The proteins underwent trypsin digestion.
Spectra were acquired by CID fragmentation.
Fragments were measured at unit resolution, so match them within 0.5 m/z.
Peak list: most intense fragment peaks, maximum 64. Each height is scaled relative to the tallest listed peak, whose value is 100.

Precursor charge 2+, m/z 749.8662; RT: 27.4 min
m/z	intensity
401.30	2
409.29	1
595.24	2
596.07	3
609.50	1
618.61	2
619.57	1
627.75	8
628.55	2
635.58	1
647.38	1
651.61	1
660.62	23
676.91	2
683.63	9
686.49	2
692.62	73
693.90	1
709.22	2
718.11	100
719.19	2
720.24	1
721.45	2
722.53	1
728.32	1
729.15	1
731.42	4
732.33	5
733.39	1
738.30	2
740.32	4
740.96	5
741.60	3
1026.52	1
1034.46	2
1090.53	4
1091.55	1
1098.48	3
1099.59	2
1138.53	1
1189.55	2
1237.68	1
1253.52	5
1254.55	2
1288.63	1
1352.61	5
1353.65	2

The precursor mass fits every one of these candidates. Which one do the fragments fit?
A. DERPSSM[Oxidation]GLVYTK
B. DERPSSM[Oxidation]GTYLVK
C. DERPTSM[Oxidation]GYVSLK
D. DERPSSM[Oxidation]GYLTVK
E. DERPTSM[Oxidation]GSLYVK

DERPTSM[Oxidation]GSLYVK (E). Matched ions (b and y): 7 for A, 8 for B, 9 for C, 8 for D and 11 for E.

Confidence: secure
Fragment annotation:
692.62: y12²⁺
683.63: y12-H2O²⁺
627.75: y11²⁺ or b11²⁺
1352.61: b12
1253.52: b11
740.96: p-H2O²⁺
1090.53: b10
1098.48: y10
686.49: b6
1353.65: b12 13C
676.91: b12²⁺
401.30: b3
1099.59: y10 13C
1091.55: b10 13C